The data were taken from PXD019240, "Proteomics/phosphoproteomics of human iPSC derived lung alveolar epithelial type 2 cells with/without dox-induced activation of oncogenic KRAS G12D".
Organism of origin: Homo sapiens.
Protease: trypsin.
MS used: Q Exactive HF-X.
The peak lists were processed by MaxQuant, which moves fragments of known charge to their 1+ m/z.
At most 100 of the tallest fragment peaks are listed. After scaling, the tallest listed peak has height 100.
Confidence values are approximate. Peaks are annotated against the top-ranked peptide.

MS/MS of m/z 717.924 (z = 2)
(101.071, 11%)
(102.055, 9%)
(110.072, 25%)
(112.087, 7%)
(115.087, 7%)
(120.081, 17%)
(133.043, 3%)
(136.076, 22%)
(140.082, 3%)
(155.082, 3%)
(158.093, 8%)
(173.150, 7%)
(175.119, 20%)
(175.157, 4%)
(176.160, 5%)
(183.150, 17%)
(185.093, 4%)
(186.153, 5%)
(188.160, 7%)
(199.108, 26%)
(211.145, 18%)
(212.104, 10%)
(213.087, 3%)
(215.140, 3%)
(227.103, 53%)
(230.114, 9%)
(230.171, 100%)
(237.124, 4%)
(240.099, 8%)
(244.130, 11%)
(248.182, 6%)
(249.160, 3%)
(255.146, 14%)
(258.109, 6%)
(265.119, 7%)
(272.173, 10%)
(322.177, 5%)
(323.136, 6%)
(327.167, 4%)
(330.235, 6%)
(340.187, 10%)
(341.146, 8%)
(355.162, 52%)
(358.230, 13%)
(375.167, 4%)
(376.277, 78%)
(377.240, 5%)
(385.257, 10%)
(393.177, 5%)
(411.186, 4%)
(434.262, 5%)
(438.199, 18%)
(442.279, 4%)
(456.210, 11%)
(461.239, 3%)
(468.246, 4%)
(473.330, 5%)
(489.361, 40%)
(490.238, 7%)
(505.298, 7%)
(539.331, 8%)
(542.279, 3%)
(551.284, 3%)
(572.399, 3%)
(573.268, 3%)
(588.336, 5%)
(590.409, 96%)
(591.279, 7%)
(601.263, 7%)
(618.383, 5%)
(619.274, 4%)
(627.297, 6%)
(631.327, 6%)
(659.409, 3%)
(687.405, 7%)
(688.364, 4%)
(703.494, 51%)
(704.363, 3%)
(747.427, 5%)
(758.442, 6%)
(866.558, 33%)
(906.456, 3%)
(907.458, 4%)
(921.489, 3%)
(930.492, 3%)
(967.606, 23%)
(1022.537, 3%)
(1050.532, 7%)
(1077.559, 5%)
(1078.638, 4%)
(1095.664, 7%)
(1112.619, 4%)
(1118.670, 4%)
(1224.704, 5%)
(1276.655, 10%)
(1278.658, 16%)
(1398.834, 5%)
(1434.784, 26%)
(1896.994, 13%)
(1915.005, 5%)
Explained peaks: 376.277 is y1 +K[+229.1629], 489.361 is y2 +L, 590.409 is y3 +T, 703.494 is y4 +I, 866.558 is y5 +Y, 967.606 is y6 +T, 1095.664 is y7 +Q, 1224.704 is y8 +E, 211.145 is b2 +IP, 340.187 is b3 +E, 468.246 is b4 +Q, 572.399 is y3-H2O, 1078.638 is y7-NH3, 539.331 is y7-H2O²⁺, 322.177 is b3-H2O, 551.284 is b5-H2O, 183.150 is a2, 355.162 is int. PEQ, 375.167 is int. QTY-H2O, 393.177 is int. QTY, 456.210 is int. PEQT, 619.274 is int. PEQTY, 101.071 is Q immonium, 102.055 is E immonium, 136.076 is Y immonium, 230.171 is tag ion
Candidates, best first:
  IPEQTYITLK[+229.1629] (0.99)
Modified residues: a TMT 6/10/11-plex tag on K10
Elemental formula: C64[13C]4H112N13[15N]O19
Cleavages seen: 8 of 9
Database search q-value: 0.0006
Protein match: Centrosomal protein of 170 kDa (CEP170, Q5SW79)
Position in protein: 73-82
Taxon: Homo sapiens
Order not fixed by the main ion series: I1-P2